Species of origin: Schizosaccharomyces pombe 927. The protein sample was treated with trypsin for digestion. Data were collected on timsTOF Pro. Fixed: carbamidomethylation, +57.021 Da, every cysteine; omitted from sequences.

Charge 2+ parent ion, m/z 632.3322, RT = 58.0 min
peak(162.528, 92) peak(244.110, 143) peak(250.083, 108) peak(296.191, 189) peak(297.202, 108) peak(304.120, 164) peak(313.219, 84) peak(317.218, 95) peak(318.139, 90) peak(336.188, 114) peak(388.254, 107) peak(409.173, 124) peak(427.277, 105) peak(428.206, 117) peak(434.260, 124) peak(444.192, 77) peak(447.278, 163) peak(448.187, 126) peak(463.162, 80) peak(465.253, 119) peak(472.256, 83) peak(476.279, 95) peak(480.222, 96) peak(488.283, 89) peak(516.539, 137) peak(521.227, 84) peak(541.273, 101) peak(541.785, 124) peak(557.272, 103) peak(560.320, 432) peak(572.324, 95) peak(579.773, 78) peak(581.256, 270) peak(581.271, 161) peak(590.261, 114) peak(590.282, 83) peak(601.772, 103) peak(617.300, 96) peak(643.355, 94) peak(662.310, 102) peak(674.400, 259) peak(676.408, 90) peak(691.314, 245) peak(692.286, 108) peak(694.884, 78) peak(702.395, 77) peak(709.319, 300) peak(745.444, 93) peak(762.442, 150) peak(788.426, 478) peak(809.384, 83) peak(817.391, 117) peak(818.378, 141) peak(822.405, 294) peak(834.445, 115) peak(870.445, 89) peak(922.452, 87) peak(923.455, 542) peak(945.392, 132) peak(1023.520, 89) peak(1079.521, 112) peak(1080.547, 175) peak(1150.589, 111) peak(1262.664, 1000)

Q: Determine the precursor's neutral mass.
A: The neutral mass is 1262.650 Da, from (m/z − 1.00728) × 2.

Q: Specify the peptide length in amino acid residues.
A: It has 12 residues.

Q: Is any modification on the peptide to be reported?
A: Nope.

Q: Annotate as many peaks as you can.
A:
581.256,y(5)
709.319,y(6) +Q
822.405,y(7) +I
923.455,y(8) +T
1079.521,y(10) +GV
1150.589,y(11) +A
691.314,y(6)-H2O
692.286,y(6)-NH3

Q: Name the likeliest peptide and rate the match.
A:
#1 LAGVTIQTMDSK (prob. 99%)

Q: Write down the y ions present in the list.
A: y5, y6, y7, y8, y10 and y11.

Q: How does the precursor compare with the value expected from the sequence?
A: Theoretical m/z = 632.3343, thus error = -3.3 ppm.